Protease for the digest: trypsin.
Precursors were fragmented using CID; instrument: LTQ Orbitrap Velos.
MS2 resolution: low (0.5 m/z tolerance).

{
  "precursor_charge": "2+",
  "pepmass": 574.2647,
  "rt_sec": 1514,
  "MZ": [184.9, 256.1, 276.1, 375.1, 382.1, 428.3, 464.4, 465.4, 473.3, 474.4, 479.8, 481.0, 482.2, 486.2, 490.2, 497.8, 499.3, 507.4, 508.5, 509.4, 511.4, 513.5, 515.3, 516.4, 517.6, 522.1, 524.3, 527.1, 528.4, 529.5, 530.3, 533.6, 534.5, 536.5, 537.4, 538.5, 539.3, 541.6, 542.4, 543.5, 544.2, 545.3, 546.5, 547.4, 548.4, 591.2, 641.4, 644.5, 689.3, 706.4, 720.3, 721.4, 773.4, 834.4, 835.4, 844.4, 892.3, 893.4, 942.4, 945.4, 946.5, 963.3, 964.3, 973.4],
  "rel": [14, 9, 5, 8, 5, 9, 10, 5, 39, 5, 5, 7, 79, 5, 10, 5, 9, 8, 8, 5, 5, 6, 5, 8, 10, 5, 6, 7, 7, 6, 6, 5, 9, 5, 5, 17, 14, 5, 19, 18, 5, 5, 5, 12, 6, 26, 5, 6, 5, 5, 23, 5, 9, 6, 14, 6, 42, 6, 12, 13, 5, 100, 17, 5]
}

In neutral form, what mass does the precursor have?
1146.515 Da = 2 × (m/z − 1.00728).

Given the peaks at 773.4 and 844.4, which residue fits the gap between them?
Measured gap 71.0 versus residue mass 71.0: a match to alanine (A).

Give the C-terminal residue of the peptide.
Arginine (R).

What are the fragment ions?
375.1: y(3) +AER
490.2: y(4) +D
591.2: y(5) +T
720.3: y(6) +E
835.4: y(7) +D
892.3: y(8) +G
963.3: y(9) +A
482.2: y(9)(2+)
184.9: b(2) +AI
256.1: b(3) +A
428.3: b(5) +GD
773.4: b(8) +ETD
844.4: b(9) +A
973.4: b(10) +E
473.3: y(9)-H2O(2+) or y(4)-NH3
945.4: y(9)-H2O or a(10)
721.4: y(6)+i
893.4: y(8)+i
964.3: y(9)+i

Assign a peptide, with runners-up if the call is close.
AIAGDETDAER, confident

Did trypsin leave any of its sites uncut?
No missed cleavages.

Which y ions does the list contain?
y3, y4, y5, y6, y7, y8 and y9.